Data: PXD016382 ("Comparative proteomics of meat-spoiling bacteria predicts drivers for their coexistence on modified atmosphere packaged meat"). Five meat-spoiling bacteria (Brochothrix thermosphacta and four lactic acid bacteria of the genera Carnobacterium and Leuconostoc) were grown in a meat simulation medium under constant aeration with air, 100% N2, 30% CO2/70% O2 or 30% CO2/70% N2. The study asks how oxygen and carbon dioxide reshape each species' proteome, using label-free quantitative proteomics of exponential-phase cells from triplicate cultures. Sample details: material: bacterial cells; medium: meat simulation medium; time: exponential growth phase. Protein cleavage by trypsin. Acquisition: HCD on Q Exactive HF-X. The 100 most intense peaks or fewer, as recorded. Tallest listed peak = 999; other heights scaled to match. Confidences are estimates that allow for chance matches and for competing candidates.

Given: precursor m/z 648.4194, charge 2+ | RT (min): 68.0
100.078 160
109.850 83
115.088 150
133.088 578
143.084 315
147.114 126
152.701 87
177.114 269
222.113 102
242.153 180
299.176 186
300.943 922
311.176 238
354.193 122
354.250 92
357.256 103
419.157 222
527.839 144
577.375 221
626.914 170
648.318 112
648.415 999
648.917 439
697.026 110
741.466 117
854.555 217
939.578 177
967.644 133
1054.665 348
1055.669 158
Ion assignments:
147.114	y1
357.256	y3
741.466	y6
854.555	y7
967.644	y8
1054.665	y9
527.839	y9^2
577.375	y10^2
143.084	b1
242.153	b2
939.578	b8
311.176	b3-H2O
115.088	a1
648.415	precursor^2
648.917	precursor^2 M+1
1055.669	y9 M+1
Likeliest peptide: [Carbamyl]-VVSLLDRLPLK (75%); or another sequence or form (25%)